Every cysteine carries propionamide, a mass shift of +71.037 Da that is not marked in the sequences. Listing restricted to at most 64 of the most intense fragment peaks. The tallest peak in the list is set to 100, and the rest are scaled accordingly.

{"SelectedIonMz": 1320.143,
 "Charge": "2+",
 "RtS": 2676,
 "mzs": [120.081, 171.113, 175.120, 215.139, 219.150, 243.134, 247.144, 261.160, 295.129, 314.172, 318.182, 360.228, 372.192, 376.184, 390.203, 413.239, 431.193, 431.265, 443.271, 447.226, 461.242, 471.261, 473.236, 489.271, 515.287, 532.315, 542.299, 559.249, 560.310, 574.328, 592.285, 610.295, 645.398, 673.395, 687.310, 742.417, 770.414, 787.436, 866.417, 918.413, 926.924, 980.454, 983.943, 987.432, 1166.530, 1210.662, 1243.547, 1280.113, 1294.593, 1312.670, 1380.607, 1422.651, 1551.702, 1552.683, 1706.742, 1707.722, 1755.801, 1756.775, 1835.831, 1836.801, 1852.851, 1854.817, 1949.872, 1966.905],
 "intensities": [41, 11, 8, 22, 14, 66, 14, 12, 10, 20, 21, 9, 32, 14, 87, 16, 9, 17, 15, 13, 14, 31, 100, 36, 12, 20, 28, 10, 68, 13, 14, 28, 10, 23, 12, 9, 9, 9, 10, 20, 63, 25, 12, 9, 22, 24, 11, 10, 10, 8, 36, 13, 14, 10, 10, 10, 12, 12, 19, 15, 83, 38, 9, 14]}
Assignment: ELFVALNPGFEQQWNQQHPNDK
Estimated confidence: secure, 99%
Alternative assignments: none close
Modifications: none | Calculated monoisotopic mass: 2638.2564 Da | Bonds covered: 16 of 21 | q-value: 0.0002 | Observed mass: 2638.271 Da
Fragment matches:
ion	m/z
y4	473.236
b3	390.203
y15	1852.851
b5	560.310
b2	243.134
y15(2+)	926.924
immonium F	120.081
b4	489.271
b3-H2O	372.192
b4-H2O	471.261
b5-H2O	542.299
y5	610.295
y8	980.454
b6	673.395
a2	215.139
y9	1166.530
int FVA	318.182
y15-NH3(2+)	918.413
a5	532.315
y15-NH3	1835.831
int LFVA	431.265
y12	1551.702
y5-H2O	592.285
int FV-CO	219.150
y3	376.184
int FV	247.144
y11	1422.651
int PGFEQQ	687.310
y16(2+)	983.943
y14	1755.801
int LF	261.160
int VA	171.113
y7	866.417
y10	1294.593
int PGFEQ	559.249
a6	645.398
int PGFE	431.193
b7	787.436
int LFV	360.228
y16-NH3	1949.872
b7-NH3	770.414

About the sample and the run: Proteins were proteolysed with trypsin. These spectra were measured on Q Exactive.